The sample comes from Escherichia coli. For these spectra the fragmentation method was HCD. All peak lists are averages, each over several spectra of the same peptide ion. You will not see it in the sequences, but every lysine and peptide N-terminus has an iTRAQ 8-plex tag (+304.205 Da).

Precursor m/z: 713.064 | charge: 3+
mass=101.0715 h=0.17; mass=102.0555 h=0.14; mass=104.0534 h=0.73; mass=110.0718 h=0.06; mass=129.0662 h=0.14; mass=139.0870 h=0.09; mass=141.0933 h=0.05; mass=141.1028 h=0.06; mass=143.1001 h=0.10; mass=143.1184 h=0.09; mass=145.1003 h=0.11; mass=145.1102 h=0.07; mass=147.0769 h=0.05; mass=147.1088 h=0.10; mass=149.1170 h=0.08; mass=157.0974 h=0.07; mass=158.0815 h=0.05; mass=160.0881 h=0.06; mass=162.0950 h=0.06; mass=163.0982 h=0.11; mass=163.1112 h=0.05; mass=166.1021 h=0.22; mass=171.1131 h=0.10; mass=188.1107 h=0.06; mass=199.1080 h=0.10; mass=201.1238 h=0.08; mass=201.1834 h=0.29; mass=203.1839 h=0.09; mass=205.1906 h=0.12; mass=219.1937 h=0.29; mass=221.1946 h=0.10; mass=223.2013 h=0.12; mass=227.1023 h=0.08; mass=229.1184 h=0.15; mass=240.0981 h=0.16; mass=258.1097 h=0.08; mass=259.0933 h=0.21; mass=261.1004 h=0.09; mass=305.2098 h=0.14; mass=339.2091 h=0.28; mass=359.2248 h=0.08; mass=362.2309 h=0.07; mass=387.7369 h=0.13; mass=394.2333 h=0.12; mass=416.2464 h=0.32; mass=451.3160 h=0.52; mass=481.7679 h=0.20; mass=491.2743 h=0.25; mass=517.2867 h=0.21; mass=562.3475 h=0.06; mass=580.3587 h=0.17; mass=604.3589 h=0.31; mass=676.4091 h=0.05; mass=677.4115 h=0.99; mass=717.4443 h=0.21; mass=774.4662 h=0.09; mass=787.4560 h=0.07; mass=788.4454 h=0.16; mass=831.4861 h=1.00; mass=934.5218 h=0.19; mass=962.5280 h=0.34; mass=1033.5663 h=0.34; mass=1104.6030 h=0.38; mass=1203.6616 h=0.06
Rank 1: GEILGGMAAVEQPEK (0.99)
Molecular formula: C79[13C]14H157N23[15N]2O29S
Intensity explained: 68%
Residues whose order the peaks leave open: E11-Q12
Matched peaks:
  101.0715 immonium Q
  102.0555 immonium E
  104.0534 immonium M
  143.1184 int(LG-28)
  171.1131 int(LG)
  199.1080 int(PE-28)
  201.1238 int(VE-28)
  227.1023 int(PE)
  229.1184 int(VE)
  240.0981 int(EQ-18)
  258.1097 int(EQ)
  305.2098 whole tag
  339.2091 y3^2
  362.2309 b1
  394.2333 y4-18^2
  451.3160 y1
  491.2743 b2
  517.2867 y6^2
  562.3475 y2-18
  580.3587 y2
  604.3589 b3
  677.4115 y3
  717.4443 b4
  774.4662 b5
  787.4560 y4-18
  788.4454 y4-17
  831.4861 b6
  934.5218 y5
  962.5280 b7
  1033.5663 b8
  1104.6030 b9
  1203.6616 b10